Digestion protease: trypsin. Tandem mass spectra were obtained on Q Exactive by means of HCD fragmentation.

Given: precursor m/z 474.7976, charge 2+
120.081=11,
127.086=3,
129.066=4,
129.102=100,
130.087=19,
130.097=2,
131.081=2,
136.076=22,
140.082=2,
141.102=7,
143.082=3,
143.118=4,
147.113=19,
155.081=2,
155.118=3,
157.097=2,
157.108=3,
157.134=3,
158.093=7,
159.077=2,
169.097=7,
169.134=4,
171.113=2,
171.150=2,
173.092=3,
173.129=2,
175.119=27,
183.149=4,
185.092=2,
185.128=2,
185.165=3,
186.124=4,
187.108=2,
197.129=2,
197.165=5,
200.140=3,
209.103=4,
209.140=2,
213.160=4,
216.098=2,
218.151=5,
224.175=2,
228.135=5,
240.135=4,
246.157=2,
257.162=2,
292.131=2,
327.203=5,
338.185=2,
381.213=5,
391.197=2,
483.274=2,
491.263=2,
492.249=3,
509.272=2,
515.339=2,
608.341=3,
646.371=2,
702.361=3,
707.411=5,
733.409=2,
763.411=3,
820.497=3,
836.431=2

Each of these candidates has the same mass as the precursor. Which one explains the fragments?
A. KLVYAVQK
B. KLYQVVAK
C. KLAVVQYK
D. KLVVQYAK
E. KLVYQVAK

Option D.

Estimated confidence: 0.99
Matched peaks:
y1-H2O 129.102
y1-NH3 130.087
immonium Y 136.076
y1 147.113
y2-H2O 200.140
y2 218.151
b2-H2O 224.175
internal VVQ 327.203
y3 381.213
internal VQY 391.197
y4-H2O 491.263
y4-NH3 492.249
y4 509.272
y5 608.341
y6 707.411
y7 820.497